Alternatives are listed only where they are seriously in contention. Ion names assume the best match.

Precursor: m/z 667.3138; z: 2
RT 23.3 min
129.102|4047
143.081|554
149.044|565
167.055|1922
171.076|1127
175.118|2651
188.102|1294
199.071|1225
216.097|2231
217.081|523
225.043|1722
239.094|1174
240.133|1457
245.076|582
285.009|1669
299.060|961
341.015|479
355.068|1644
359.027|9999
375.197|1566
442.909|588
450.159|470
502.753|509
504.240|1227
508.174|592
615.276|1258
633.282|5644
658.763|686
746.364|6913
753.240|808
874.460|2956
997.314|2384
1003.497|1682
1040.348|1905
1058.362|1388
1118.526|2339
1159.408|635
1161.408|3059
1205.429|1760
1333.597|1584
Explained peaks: y1 +R (175.118); y3 +AE (375.197); y4 +E (504.240); y5 +E (633.282); y6 +I (746.364); y7 +K (874.460); y8 +E (1003.497); y9 +D (1118.526); b2 +NT (216.097); y5-H2O (615.276); b2-NH3 (199.071); a2 (188.102); internal TD (217.081); internal DE (245.076)
Proposed peptides:
1. NTDEKIEEAER (99%)
Chemical formula: C53H88N16O24 | Theoretical neutral mass: 1332.6157 Da | Precursor error: -2.0 ppm | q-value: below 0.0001 | Neutral mass: 1332.613 Da | Residues the ladder does not order: N1-T2, A9-E10

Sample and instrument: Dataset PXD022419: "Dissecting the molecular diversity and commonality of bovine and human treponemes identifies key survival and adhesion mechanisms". Digestion: trypsin. What were the spectra measured on? Q Exactive.